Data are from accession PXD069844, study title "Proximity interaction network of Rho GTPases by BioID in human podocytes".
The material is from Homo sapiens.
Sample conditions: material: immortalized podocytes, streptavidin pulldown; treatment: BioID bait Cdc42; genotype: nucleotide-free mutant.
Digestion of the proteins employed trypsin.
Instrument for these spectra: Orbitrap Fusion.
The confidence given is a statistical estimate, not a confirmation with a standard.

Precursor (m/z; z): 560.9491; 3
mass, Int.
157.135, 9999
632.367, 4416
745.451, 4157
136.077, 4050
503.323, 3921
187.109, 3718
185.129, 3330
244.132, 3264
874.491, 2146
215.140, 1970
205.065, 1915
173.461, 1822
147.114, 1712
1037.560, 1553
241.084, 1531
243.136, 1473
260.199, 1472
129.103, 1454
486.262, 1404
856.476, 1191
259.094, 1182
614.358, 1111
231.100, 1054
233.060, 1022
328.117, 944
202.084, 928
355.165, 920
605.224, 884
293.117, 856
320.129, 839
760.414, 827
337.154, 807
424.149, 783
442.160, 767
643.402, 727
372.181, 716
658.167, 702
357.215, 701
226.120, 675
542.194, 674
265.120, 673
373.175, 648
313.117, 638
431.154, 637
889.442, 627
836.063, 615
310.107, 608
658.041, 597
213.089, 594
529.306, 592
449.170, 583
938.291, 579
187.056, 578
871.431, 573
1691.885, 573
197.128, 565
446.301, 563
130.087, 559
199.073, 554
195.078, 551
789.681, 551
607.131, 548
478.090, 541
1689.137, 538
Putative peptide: ALEESNYELEGK[Carboxymethyl]IK
Match probability: 75%
Alternatives: none
Neutral mass: 1679.825 Da
Ion assignments: y_1-H2O 129.103 | y_1-NH3 130.087 | imm. Y 136.077 | y_1 147.114 | a_2 157.135 | b_2 185.129 | internal SN 202.084 | y_3-NH3^2 215.140 | internal EE-CO 231.100 | internal EE-H2O 241.084 | internal LE 243.136 | internal GK[Carboxymethyl] 244.132 | internal EE 259.094 | y_2 260.199 | internal YE-CO 265.120 | internal YE 293.117 | internal EGK[Carboxymethyl]-H2O 355.165 | internal GK[Carboxymethyl]I 357.215 | internal LEE 372.181 | internal EGK[Carboxymethyl] 373.175 | y_3 446.301 | internal LEGK[Carboxymethyl] 486.262 | y_4 503.323 | y_5-H2O 614.358 | y_5 632.367 | y_6 745.451 | y_7 874.491 | y_8 1037.560